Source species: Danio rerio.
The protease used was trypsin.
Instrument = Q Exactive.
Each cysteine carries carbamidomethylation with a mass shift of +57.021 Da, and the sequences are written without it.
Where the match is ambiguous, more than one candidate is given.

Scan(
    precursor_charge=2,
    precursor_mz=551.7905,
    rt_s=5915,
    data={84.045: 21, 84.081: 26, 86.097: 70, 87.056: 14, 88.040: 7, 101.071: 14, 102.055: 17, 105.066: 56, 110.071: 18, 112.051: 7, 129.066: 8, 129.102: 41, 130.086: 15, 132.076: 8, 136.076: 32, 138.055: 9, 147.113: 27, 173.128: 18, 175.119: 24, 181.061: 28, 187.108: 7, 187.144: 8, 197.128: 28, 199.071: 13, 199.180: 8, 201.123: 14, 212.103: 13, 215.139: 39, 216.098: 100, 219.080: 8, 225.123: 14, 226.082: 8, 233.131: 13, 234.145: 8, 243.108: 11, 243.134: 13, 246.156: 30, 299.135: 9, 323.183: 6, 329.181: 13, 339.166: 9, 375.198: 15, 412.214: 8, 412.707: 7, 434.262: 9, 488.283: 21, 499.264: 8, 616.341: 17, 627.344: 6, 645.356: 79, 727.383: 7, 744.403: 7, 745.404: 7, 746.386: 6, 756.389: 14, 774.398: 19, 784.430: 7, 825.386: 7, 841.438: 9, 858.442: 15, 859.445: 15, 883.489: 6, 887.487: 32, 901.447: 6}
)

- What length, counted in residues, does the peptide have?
  A total of 10 residues.

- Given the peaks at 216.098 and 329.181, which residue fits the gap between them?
  The residue matching the gap of 113.083 is leucine or isoleucine (L/I), residue mass 113.084.

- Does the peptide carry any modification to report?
  No reportable modification.

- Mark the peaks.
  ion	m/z
y1+	147.113
y2+	234.145
y4+	434.262
y6+	645.356
y6++	323.183
y7+	774.398
y8+	887.487
b2+	216.098
b3+	329.181
y1-H2O+	129.102
y1-NH3+	130.086
y6-H2O+	627.344
y7-H2O+	756.389
y9-H2O++	499.264
b2-NH3+	199.071
int. PNS	299.135
imm. E-H2O	84.045
imm. K-NH3	84.081
imm. L/I	86.097
imm. N	87.056
imm. Q	101.071
imm. E	102.055

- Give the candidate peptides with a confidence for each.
  SQLEPNSLSK [0.99]

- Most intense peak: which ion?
  m/z 216.098 is labelled b2+, which refers to the first 2 residues (SQ), charge 1+.

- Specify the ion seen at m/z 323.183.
  m/z 323.183 is labelled y6++, which refers to the last 6 residues (PNSLSK), charge 2+.

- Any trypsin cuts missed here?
  Missed cleavages: none.

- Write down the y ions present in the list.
  y1, y2, y4, y6, y7 and y8.